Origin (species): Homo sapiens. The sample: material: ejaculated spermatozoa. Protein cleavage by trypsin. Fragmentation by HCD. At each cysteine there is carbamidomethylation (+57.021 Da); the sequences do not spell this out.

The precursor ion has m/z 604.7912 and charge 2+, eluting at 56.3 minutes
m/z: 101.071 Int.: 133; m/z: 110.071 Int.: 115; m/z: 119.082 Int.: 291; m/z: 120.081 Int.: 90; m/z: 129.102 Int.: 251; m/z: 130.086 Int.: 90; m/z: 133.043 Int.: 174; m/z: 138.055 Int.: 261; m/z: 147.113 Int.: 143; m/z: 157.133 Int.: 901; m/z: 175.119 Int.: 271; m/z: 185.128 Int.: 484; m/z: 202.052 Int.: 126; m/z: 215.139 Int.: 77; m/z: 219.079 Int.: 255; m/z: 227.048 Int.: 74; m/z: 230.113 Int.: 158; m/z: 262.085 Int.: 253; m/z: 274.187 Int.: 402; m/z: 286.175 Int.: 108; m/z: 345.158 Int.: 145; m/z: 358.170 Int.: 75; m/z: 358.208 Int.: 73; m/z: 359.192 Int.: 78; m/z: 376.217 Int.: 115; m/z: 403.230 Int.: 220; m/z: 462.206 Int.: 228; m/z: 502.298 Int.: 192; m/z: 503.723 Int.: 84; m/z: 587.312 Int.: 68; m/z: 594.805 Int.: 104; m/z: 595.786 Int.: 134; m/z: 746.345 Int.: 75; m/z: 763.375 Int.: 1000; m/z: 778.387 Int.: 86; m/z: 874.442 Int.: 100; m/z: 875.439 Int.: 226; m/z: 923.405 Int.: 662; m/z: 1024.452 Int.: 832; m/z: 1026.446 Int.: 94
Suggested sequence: ALTCCTVEVR (confidence 99%)
Mods: only the fixed ones
Chemical formula: C48H85N15O17S2
Calculated mass: 1207.5689 Da
Bonds covered: 7 of 9
Organism: Homo sapiens
Precursor neutral mass: 1207.568 Da
Order taken from the database: A1-L2, C5-T6
Fragment ions: 133.043 is Imm-C(cam), 157.133 is a2+, 175.119 is y1+, 185.128 is b2+, 215.139 is int. LT, 262.085 is int. TC, 274.187 is y2+, 286.175 is b3+, 403.230 is y3+, 462.206 is y7++, 502.298 is y4+, 503.723 is y8-H2O++, 595.786 is precursor-H2O++, 746.345 is y6-NH3+, 763.375 is y6+, 923.405 is y7+, 1024.452 is y8+